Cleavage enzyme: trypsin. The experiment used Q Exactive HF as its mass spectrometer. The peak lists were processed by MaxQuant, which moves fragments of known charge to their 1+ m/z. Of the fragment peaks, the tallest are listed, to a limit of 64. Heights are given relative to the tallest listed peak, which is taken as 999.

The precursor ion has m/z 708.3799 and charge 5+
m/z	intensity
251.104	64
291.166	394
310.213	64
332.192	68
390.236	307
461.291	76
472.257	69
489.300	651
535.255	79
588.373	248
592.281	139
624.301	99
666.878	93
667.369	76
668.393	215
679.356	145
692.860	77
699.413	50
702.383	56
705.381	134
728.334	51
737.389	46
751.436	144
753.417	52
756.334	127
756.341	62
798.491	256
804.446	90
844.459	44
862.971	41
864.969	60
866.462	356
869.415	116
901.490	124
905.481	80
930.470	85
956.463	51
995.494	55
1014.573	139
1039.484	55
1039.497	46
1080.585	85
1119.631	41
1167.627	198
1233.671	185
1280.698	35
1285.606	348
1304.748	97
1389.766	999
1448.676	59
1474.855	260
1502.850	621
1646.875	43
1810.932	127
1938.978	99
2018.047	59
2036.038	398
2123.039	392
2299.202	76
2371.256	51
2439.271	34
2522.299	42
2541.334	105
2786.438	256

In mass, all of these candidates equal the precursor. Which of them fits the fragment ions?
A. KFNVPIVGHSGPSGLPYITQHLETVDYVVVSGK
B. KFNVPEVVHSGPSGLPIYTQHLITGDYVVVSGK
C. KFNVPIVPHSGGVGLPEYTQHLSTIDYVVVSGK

C, sequence KFNVPIVPHSGGVGLPEYTQHLSTIDYVVVSGK.

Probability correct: 0.99
Fragment assignments: {"y3": 291.17, "VPI internal": 310.21, "y4": 390.24, "b4-NH3": 472.26, "y5": 489.30, "y6": 588.37, "b13++": 666.88, "y18+++": 679.36, "b6": 699.41, "y7": 751.44, "PEYTQH internal": 756.33, "b7": 798.49, "b17++": 864.97, "y8": 866.46, "y16++": 905.48, "y10": 1080.59, "b10": 1119.63, "y11": 1167.63, "b12": 1233.67, "y12": 1280.70, "b14": 1389.77, "a15": 1474.86, "b15": 1502.85, "y15": 1646.88, "y17": 1938.98, "y18-H2O": 2018.05, "y18": 2036.04, "b22": 2371.26, "b24-H2O": 2541.33}